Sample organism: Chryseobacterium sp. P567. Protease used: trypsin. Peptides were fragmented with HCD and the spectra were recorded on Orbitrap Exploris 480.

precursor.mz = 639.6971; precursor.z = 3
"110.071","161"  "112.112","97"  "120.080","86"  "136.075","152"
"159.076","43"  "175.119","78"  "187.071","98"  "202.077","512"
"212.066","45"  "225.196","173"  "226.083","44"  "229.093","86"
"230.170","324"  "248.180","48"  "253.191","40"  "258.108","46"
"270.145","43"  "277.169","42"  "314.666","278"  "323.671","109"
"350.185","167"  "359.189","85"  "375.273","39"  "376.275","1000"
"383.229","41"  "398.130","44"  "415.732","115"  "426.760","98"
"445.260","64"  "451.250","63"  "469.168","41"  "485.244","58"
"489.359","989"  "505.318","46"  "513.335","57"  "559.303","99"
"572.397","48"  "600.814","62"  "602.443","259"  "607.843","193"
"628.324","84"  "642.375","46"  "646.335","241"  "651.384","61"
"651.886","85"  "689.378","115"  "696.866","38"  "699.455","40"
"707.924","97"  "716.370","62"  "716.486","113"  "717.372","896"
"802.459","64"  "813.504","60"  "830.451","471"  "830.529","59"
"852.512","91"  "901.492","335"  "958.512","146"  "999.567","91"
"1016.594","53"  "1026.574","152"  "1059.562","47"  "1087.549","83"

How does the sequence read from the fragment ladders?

Given a precursor m/z of 639.6971 and a charge of 3+, the neutral mass equals 1916.069 Da.

y-ion series, C-terminus onward, starting at 19.018 (water plus a proton):
y1 376.275: +357.257 = K(+229.16)
y2 489.359: +113.084 = L/I
y3 602.443: +113.084 = L/I
y4 716.486: +114.043 = N
y5 830.529: +114.043 = N
y(n) 1016.594: +186.065 = a mass that would fit W, or A + D, or E + G
Last y ion to whole peptide (MH+): 900.48 = an unread stretch

From the N-terminus, the b series, with one proton (1.007) as its origin:
b2 445.260: +444.253 = a mass that would fit N + T, or Q + S, after taking off the terminal +229.16
b3 559.303: +114.043 = N
b4 646.335: +87.032 = S
b5 717.372: +71.037 = A
b6 830.451: +113.079 = L/I
b7 901.492: +71.041 = A
b8 958.512: +57.020 = G
b9 1087.549: +129.037 = E

Partial sequence: <444.253>NSALAGENNLLK(tmt). Each L may be isoleucine.

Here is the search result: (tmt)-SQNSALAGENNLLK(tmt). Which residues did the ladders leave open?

(tmt)-SQ weighs 444.254, for the gap of 444.253.
Calculated mass 1916.073 Da; observed 1916.069 Da.

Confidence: 99%
Identified fragments:
| m/z | ion |
|---|---|
| 159.076 | internal SA |
| 187.071 | internal GE |
| 229.093 | internal NN |
| 230.170 | tag ion |
| 258.108 | internal AGE |
| 376.275 | y1 |
| 445.260 | b2 |
| 489.359 | y2 |
| 559.303 | b3 |
| 602.443 | y3 |
| 628.324 | b4-H2O |
| 646.335 | b4 |
| 689.378 | a5 |
| 699.455 | y4-NH3 |
| 716.486 | y4 |
| 717.372 | b5 |
| 802.459 | a6 |
| 813.504 | y5-NH3 |
| 830.451 | b6 |
| 830.529 | y5 |
| 901.492 | b7 |
| 958.512 | b8 |
| 999.567 | y7-NH3 |
| 1016.594 | y7 |
| 1059.562 | a9 |
| 1087.549 | b9 |